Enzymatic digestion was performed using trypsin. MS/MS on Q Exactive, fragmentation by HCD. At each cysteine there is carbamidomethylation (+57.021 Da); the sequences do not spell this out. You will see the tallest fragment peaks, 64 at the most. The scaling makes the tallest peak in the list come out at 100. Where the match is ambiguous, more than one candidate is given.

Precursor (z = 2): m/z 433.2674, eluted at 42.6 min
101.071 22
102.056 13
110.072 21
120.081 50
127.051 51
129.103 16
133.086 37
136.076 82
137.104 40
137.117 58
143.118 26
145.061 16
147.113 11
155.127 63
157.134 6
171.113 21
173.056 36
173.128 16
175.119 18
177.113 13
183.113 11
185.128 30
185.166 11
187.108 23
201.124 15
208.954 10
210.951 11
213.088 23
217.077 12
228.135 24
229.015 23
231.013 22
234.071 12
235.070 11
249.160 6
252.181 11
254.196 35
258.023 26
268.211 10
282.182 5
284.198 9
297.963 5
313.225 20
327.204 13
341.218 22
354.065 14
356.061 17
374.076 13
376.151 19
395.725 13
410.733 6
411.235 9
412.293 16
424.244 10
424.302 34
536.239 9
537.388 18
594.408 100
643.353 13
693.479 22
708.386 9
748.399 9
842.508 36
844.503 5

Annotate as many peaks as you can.
137.117 -> y1-H2O+ | 145.061 -> a2+ | 155.127 -> y1+ | 173.056 -> b2+ | 228.135 -> internal-GLG | 254.196 -> y2+ | 284.198 -> internal-LGL | 327.204 -> internal-VGLG | 341.218 -> internal-GLGL | 424.302 -> y4+ | 537.388 -> y5+ | 594.408 -> y6+ | 693.479 -> y7+

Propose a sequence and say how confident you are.
GDVGLGLVK[Label:13C(6)15N(2)] (confidence 99%)

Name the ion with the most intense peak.
m/z 594.408 = y6+; the last 6 residues (GLGLVK), charge 1+.